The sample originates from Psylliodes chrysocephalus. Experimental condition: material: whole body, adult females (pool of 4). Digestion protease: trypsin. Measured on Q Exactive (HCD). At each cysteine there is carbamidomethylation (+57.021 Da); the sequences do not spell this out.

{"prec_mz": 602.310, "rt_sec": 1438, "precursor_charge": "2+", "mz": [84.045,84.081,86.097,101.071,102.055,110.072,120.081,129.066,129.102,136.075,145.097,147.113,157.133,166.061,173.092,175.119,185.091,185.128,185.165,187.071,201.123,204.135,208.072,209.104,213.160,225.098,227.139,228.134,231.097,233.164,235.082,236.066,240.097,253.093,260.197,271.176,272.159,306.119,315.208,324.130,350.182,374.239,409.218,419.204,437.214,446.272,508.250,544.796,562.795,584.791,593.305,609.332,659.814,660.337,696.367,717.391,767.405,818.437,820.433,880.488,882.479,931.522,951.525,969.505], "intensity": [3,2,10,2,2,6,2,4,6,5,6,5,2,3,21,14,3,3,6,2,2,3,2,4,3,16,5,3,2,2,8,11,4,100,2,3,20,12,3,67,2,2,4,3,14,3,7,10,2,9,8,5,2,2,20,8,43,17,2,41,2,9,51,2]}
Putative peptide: DHALASYSAIR (99%)
Modified residues: none; Elemental formula: C52H82N16O17; Monoisotopic mass: 1202.6044 Da; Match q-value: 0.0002; Taxon: Psylliodes chrysocephalus; Measured neutral mass: 1202.605 Da; Residues the ladder does not order: S8-I10
Annotation: 253.093 -> b2, 324.130 -> b3, 951.525 -> y9, 767.405 -> y7, 880.488 -> y8, 696.367 -> y6, 225.098 -> a2, 175.119 -> y1, 437.214 -> b4, 306.119 -> b3-H2O, 86.097 -> L/I immonium, 544.796 -> y10 2+, 593.305 -> parent-H2O 2+, 235.082 -> b2-H2O, 508.250 -> b5, 110.072 -> H immonium, 609.332 -> y5, 136.075 -> Y immonium, 209.104 -> internal-HA, 409.218 -> a4, 271.176 -> y2-NH3, 419.204 -> b4-H2O, 446.272 -> y4, 185.128 -> internal-AL, 157.133 -> internal-AL-CO
Likely co-fragmented peptide: TAVITGANTGIGK, charge 2, m/z 601.84; its peaks: 147.113 -> y1, 173.092 -> b2, 204.135 -> y2, 272.159 -> b3, 374.239 -> y4, 717.391 -> y8, 818.437 -> y9, 931.522 -> y10